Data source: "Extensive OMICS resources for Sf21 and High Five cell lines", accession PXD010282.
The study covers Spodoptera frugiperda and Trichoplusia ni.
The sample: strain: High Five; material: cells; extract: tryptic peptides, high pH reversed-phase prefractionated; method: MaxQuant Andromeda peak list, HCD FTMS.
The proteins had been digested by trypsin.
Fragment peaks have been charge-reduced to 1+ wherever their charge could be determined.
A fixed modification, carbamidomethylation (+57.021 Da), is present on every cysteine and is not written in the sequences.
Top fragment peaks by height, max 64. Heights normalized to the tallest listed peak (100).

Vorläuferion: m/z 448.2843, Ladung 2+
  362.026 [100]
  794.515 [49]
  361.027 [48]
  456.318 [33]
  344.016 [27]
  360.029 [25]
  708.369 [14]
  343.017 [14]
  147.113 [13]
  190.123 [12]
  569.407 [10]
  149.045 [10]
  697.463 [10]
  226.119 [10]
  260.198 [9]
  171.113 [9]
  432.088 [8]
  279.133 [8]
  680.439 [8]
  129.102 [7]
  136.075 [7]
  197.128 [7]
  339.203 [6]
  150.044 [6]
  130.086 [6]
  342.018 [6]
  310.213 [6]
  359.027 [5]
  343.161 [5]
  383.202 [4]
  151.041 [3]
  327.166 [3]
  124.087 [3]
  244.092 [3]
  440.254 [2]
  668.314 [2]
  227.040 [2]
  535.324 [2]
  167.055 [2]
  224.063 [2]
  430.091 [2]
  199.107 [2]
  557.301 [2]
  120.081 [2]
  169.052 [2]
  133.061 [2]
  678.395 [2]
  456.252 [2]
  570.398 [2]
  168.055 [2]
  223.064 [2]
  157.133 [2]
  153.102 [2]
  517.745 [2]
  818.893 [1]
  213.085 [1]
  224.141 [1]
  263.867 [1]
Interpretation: TPQIPVLK
Match confidence: confident
Other possibilities: none in contention
Chemical formula: C42H74N10O11
Calculated monoisotopic mass: 894.5539 Da
Matched intensity: 33%
Backbone bonds with an ion: 6 of 7
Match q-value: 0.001
Observed mass: 894.554 Da
Order not fixed by the main ion series: P5-V6
Annotation: y1-H2O (129.102); y1-NH3 (130.086); y1 (147.113); a2 (171.113); b2 (199.107); y2 (260.198); internal IPV (310.213); b3 (327.166); internal PQI (339.203); b4 (440.254); y4 (456.318); internal PQIPV (535.324); y5 (569.407); y6-NH3 (680.439); y6 (697.463); y7 (794.515)